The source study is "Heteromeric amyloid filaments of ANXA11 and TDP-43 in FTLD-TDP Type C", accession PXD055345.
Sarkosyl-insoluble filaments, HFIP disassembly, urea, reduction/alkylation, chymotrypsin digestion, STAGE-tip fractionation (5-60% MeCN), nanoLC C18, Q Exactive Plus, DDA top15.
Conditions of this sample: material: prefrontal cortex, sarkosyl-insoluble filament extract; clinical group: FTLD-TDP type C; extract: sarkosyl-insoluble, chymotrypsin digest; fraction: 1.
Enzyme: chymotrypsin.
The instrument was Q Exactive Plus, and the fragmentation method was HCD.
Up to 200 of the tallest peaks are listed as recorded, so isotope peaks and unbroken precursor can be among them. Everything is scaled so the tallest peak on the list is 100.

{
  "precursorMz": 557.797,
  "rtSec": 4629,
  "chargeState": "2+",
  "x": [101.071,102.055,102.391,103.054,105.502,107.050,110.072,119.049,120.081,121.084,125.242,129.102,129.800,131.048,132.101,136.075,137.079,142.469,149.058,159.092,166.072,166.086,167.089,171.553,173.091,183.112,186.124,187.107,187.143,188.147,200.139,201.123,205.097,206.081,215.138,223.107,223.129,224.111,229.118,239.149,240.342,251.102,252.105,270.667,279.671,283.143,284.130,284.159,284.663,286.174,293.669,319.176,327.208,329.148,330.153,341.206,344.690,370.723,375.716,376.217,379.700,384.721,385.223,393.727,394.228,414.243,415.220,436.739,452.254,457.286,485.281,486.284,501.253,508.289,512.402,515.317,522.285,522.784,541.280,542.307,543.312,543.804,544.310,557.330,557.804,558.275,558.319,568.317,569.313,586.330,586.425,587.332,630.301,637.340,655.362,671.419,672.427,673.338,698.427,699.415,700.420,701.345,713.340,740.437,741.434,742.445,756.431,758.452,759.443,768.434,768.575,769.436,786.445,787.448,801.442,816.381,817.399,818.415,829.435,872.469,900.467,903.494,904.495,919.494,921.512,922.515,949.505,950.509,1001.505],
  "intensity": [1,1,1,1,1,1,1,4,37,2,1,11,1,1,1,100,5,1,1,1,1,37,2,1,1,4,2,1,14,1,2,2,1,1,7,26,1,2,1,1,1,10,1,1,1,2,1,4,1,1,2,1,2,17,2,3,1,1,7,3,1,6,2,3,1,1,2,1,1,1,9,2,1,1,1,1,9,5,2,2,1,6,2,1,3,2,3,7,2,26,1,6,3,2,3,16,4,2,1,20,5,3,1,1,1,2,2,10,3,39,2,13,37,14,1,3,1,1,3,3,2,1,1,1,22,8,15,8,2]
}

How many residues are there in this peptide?
Length: 10 residues.

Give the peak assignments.
166.086,y1
329.148,y2
701.345,y6
327.208,b3
414.243,b4
485.281,b5
586.330,b6
293.669,b6++
699.415,b7
786.445,b8
393.727,b8++
949.505,b9
568.317,b6-H2O
341.206,b7-H2O++
768.434,b8-H2O
384.721,b8-H2O++
457.286,a5
671.419,a7
758.452,a8
921.512,a9
173.091,int AT
183.112,int IS-H2O
187.143,int TI-CO
201.123,int IS
215.138,int TI
223.107,int SY-CO
251.102,int SY
286.174,int ATI
120.081,immonium F
136.075,immonium Y
121.084,immonium F isotope
137.079,immonium Y isotope
167.089,y1 isotope
188.147,int TI-CO isotope
224.111,int SY-CO isotope
252.105,int SY isotope
330.153,y2 isotope
385.223,b8-H2O++ isotope
394.228,b8++ isotope
486.284,b5 isotope
587.332,b6 isotope
672.427,a7 isotope
700.420,b7 isotope
769.436,b8-H2O isotope
787.448,b8 isotope
922.515,a9 isotope
950.509,b9 isotope

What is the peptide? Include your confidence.
RLGSATISYF
Match confidence: 99%

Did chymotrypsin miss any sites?
2, namely after L2 and Y9.

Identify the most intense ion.
The ion at m/z 136.075 is immonium Y, corresponding to the immonium ion of tyrosine.

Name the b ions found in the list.
b3, b4, b5, b6, b7, b8 and b9.

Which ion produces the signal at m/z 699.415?
You are looking at b7 at m/z 699.415, which corresponds to the first 7 residues (RLGSATI), charge 1+.